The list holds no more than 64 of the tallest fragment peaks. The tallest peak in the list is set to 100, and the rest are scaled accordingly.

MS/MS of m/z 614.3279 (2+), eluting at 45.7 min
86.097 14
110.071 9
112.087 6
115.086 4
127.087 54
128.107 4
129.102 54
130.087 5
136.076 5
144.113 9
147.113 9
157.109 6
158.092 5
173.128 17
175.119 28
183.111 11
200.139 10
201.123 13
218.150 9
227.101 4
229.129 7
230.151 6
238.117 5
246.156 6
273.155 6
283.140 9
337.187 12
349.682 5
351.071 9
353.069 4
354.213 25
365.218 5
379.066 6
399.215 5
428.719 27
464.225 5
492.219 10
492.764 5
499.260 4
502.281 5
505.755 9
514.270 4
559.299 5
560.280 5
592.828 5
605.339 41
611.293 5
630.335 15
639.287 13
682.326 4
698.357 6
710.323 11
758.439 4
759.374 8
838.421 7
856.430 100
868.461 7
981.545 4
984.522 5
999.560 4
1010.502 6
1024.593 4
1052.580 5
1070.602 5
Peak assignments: 110.071: H immonium | 115.086: a1 | 129.102: y1-H2O | 130.087: y1-NH3 | 147.113: y1 | 200.139: y2-H2O | 201.123: y2-NH3 | 218.150: y2 | 354.213: b3-H2O | 365.218: y3 | 428.719: y8++ | 492.219: internal-PEAGH | 492.764: y9++ | 502.281: y4 | 505.755: b9++ | 559.299: y5 | 630.335: y6 | 639.287: internal-PEAGHF | 759.374: y7 | 838.421: y8-H2O | 856.430: y8 | 984.522: y9 | 1010.502: b9
Peptide: (carb)-VTKPEAGHFAK
Posterior probability: 55%
Also possible: VTK(carb)PEAGHFAK (confidence 30%); something unlisted (confidence 15%)
The fragments leave the site open.

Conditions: Enzyme used for proteolysis: trypsin. How were the spectra acquired? On Q Exactive HF, using HCD.